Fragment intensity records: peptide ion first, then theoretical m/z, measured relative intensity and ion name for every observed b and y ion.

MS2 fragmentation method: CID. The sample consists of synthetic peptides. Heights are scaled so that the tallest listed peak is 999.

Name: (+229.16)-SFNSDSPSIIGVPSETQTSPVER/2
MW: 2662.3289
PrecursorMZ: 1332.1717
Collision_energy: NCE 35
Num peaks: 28
464.271 20 b2
500.283 30 y4
578.314 40 b3
587.315 20 y5
665.346 40 b4
688.362 20 y6
780.373 639 b5
816.421 20 y7
867.405 140 b6
917.469 100 y8
964.457 10 b7
1046.511 20 y9
1051.489 90 b8
1133.543 30 y10
1164.573 160 b9
1230.596 999 y11
1277.657 270 b10
1334.679 90 b11
1386.686 350 y13
1433.747 500 b12
1499.770 190 y14
1612.854 30 y15
1699.886 40 y16
1746.875 30 b15
1796.939 140 y17
1847.922 10 b16
1883.971 350 y18
1998.998 20 y19

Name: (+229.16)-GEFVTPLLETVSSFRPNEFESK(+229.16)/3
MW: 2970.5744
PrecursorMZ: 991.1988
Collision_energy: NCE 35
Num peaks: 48
287.192 31 b1
376.276 92 y1
416.234 306 b2
463.308 214 y2
540.282 20 y7²⁺
563.303 296 b3
592.350 71 y3
618.333 41 y8²⁺
662.371 398 b4
691.867 61 y9²⁺
735.383 112 y10²⁺
739.419 204 y4
763.419 540 b5
778.899 71 y11²⁺
828.433 20 y12²⁺
860.472 41 b6
868.461 71 y5
878.957 449 y13²⁺
943.478 112 y14²⁺
947.020 235 b15²⁺
973.556 235 b7
982.504 41 y6
1000.020 20 y15²⁺
1052.568 82 b17²⁺
1056.562 51 y16²⁺
1079.557 438 y7
1086.640 92 b8
1105.089 999 y17²⁺
1117.089 235 b18²⁺
1155.613 418 y18²⁺
1190.623 71 b19²⁺
1205.147 285 y19²⁺
1215.682 143 b9
1235.658 51 y8
1255.144 449 b20²⁺
1278.681 500 y20²⁺
1298.660 102 b21²⁺
1316.730 51 b10
1343.202 133 y21²⁺
1382.727 31 y9
1415.798 51 b11
1469.759 31 y10
1502.830 31 b12
1556.791 51 y11
1589.862 10 b13
1655.859 10 y12
1736.931 31 b14
1756.907 10 y13

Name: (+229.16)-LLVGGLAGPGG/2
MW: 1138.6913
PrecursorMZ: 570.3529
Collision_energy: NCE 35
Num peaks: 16
230.114 549 y3
287.135 470 y4
343.254 60 b1
358.172 300 y5
456.338 170 b2
471.256 70 y6
528.278 60 y7
555.407 200 b3
585.299 110 y8
612.428 30 b4
669.450 40 b5
684.367 50 y9
782.534 480 b6
797.452 30 y10
853.571 949 b7
910.592 999 b8

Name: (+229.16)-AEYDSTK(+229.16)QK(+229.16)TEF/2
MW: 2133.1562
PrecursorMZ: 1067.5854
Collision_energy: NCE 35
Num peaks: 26
430.250 120 b2
593.313 60 b3
619.879 20 y6²⁺
627.343 10 b7²⁺
670.403 50 y7²⁺
691.372 60 b8²⁺
708.340 749 b4
713.919 719 y8²⁺
753.434 140 y4
771.432 70 y9²⁺
795.372 80 b5
852.964 180 y10²⁺
870.001 360 b9²⁺
881.493 140 y5
896.420 70 b6
917.485 70 y11²⁺
920.525 380 b10²⁺
985.046 999 b11²⁺
1238.751 80 y6
1253.678 140 b7
1339.799 40 y7
1381.736 110 b8
1426.831 829 y8
1541.858 80 y9
1704.921 90 y10
1833.964 60 y11